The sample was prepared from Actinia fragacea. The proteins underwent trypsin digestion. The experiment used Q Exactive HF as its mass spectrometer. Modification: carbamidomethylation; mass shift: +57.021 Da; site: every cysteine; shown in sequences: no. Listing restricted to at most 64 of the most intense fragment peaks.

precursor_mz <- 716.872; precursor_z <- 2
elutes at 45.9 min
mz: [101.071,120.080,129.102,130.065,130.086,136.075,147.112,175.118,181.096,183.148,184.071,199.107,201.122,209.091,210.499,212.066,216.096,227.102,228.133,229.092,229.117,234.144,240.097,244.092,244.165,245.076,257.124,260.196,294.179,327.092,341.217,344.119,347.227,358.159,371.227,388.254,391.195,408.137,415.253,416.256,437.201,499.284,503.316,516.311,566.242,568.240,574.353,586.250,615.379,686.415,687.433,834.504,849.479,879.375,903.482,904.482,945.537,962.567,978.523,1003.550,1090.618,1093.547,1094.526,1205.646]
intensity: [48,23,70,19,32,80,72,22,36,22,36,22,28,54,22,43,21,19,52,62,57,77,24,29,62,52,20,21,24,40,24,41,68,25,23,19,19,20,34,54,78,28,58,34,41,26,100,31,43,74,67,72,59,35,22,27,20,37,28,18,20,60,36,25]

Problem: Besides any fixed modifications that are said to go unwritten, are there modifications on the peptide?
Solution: Nope.

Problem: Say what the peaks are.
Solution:
y1 +K	147.11
y2 +L	260.20
y3 +Q	388.25
y4 +Q	516.31
y5 +V	615.38
y6 +A	686.42
y7 +Y	849.48
y8 +E	978.52
y9 +D	1093.55
b2 +EP	227.10
y1-H2O	129.10
y1-NH3	130.09
y3-NH3	371.23
y4-NH3	499.28
b2-H2O	209.09
b4-H2O	437.20
b5-H2O	566.24
a2	199.11
int. IDE	358.16
int. DEY	408.14
immonium Q	101.07
immonium Y	136.08

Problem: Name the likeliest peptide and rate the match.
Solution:
1) EPIDEYAVQQLK (0.99)

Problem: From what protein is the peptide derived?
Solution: Heat shock protein HSP 90-alpha-like (LOC116301725, A0A6P8IJR4, Actinia tenebrosa), residues 517 to 528.

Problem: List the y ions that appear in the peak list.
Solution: y1, y2, y3, y4, y5, y6, y7, y8 and y9.

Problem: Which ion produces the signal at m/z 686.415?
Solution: It is y6 at m/z 686.415: the last 6 residues (AVQQLK), charge 1+.